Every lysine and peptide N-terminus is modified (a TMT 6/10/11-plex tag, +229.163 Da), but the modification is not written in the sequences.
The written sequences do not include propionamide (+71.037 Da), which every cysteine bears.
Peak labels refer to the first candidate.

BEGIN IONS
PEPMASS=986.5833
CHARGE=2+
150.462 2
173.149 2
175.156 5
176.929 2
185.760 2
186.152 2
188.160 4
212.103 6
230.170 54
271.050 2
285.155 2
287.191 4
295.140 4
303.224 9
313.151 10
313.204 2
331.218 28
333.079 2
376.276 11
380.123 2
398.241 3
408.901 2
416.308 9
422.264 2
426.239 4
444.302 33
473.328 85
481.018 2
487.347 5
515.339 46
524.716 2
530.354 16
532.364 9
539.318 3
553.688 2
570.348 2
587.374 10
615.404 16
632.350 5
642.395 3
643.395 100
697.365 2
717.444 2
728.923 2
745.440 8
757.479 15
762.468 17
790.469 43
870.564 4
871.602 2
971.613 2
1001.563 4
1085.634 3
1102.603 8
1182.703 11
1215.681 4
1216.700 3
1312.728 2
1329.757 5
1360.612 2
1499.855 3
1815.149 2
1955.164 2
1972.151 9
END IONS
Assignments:
y1+: 376.28
y2+: 473.33
y3+: 587.37
y5+: 757.48
y6+: 870.56
y7+: 971.61
y8+: 1085.63
y9+: 1182.70
y10+: 1329.76
b1+: 331.22
b2+: 444.30
b3+: 515.34
b4+: 643.40
b5+: 790.47
b7+: 1001.56
b8+: 1102.60
b9+: 1215.68
b12+: 1499.86
y3-NH3+: 570.35
y10-NH3+: 1312.73
a1+: 303.22
a2+: 416.31
a3+: 487.35
a4+: 615.40
a5+: 762.47
precursor+: 1972.15
int(PN): 212.10
int(LGN): 285.16
int(PNT-H2O): 295.14
int(PNT): 313.15
int(LLGN): 398.24
int(PNTLL): 539.32
whole tag: 230.17
Assignment: TLAQFPNTLLGNPK
P(correct): 99%
Also possible: none
PTMs: only the fixed ones
Calculated monoisotopic mass: 1971.1559 Da
Precursor mass error: -1.9 ppm
Protein: Potassium voltage-gated channel subfamily A member 1 (Kcna1, P16388)
Location: 54-67
Neutral mass: 1971.152 Da
Order not fixed by the main ion series: L10-G11

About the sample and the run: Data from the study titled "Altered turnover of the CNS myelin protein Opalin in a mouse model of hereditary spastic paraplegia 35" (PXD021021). Sample organism: Mus musculus. Experimental condition: material: brain myelin; mixed conditions: wild type and FA2H knockout at 6, 13 and 17 months. The proteins were cleaved with trypsin. Acquisition instrument: LTQ Orbitrap Velos. Multiply charged fragments may be listed at their singly charged m/z, since the data were charge-deconvoluted.